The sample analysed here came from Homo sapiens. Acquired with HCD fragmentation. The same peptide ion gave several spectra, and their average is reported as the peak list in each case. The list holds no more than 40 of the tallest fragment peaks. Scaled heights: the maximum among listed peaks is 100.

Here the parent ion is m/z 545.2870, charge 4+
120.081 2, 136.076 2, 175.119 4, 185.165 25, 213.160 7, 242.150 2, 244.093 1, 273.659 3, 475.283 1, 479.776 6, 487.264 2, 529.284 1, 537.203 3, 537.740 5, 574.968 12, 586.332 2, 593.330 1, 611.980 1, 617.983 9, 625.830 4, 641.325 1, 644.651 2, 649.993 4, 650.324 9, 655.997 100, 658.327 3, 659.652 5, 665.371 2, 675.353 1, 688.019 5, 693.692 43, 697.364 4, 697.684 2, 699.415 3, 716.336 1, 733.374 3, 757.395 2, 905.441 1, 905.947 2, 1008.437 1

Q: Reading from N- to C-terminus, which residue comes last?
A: Arginine (R)

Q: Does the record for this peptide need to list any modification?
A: No modification to report.

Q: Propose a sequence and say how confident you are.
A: VLNETRSQYEALVETNRR, near certain

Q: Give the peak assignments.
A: imm Y (136.08) | y(1) (175.12) | a(2) (185.17) | b(2) (213.16) | int(NE) (244.09) | y(4)^2 (273.66) | y(8)^2 (479.78) | y(4)-NH3 (529.28) | y(14)^3 (574.97) | y(15)^3 (617.98) | y(10)^2 (625.83) | y(16)^3 (656.00) | y(5)-NH3 (658.33) | y(5) (675.35) | y(17)^3 (693.69) | y(12)^2 (733.37) | y(6)-NH3 (757.40)

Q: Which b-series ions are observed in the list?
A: b2.

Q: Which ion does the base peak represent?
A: m/z: 655.997 | Ion: y(16)^3 | Description: the last 16 residues (NETRSQYEALVETNRR), charge 3+

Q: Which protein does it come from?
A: Keratin, type I cuticular Ha1 (KRT31, Q15323), residues 224 to 241; it is shared, with other genes numbering 1.

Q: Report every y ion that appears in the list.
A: y1, y4, y5, y8, y10, y12, y14, y15, y16 and y17.